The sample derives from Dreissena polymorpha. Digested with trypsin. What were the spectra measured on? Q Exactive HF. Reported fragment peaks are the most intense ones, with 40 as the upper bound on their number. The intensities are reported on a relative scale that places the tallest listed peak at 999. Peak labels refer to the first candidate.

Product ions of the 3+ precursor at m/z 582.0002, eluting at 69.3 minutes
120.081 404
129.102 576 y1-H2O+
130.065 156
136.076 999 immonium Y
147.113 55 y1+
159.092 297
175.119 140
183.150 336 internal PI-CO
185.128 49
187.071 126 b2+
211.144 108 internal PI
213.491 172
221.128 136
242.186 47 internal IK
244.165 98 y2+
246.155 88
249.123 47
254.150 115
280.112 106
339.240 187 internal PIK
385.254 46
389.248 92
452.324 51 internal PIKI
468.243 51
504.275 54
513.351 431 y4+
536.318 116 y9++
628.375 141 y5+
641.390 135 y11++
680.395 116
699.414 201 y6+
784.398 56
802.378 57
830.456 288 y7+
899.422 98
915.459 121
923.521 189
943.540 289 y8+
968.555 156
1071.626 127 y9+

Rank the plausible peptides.
EGIYPIKIMADLRPK (confidence 0.99)

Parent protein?
Alpha-2-macroglobulin (DPMN_107739, A0A9D4K7I7), residues 1672 to 1686 (shared; other genes: 1).

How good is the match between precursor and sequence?
From the calculated m/z, 581.9990, an error of +2.0 ppm follows.